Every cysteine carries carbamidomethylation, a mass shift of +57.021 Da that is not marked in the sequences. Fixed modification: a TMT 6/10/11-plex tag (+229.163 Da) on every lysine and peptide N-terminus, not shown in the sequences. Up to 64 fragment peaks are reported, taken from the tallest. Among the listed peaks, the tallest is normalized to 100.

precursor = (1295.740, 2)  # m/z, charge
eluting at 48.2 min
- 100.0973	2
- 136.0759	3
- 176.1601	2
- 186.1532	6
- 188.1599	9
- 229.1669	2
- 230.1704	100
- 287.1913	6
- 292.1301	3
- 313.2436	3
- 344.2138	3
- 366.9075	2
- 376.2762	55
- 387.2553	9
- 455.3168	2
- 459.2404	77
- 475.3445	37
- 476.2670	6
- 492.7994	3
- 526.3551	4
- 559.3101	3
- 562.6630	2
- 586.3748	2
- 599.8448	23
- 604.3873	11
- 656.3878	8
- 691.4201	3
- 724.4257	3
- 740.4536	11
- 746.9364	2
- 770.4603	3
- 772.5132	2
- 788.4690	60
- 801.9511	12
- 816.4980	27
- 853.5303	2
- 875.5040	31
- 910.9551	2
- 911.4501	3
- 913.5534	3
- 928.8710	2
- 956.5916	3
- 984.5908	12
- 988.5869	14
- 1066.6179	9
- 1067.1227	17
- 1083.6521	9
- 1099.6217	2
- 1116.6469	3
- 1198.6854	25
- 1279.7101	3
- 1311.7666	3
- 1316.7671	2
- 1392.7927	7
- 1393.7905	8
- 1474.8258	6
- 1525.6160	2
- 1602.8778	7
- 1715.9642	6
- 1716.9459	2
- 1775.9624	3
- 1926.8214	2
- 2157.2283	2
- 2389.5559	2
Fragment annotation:
  376.2762 y1 +K
  475.3445 y2 +V
  604.3873 y3 +E
  691.4201 y4 +S
  788.4690 y5 +P
  875.5040 y6 +S
  988.5869 y7 +L
  1116.6469 y8 +Q
  1279.7101 y9 +Y
  1392.7927 y10 +L
  1066.6179 y15^2
  287.1913 b1 +G
  344.2138 b2 +G
  459.2404 b3 +D
  816.4980 b4 +K
  913.5534 b5 +P
  984.5908 b6 +A
  1083.6521 b7 +V
  1198.6854 b8 +D
  1311.7666 b9 +L
  656.3878 b9^2
  1474.8258 b10 +Y
  1602.8778 b11 +Q
  801.9511 b11^2
  1715.9642 b12 +L
  586.3748 y3-18
  770.4603 y5-18
  1099.6217 y8-17
  956.5916 a6
  292.1301 int. YQ
  455.3168 int. KP
  526.3551 int. KPA
  136.0759 imm. Y
  230.1704 intact tag
  1067.1227 y15^2 iso1
  1393.7905 y10 iso1
Top hit: GGDKPAVDLYQLSPSEVK (almost certain, 99%)
Modified residues: only the fixed ones
Chemical formula: C108[13C]12H195N24[15N]3O35
Theoretical neutral mass: 2589.4623 Da
Intensity explained: 84%
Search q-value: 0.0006
Source protein: Phosphorylase b kinase regulatory subunit beta (Phkb, Q7TSH2)
Taxon: Mus musculus
Order taken from the database: none

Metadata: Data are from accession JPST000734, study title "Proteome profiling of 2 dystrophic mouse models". The sample derives from Mus musculus. Sample conditions: strain: C57BL/6 background; material: tibialis anterior muscle; health: mixed: healthy and Duchenne muscular dystrophy models; time: 16 weeks of age; multiplexed genotypes: wild type, mdx, mdx52 (3 mice each); fraction: IEF fraction 48. The protease here was trypsin. The spectra come from Q Exactive, and fragmentation was by HCD.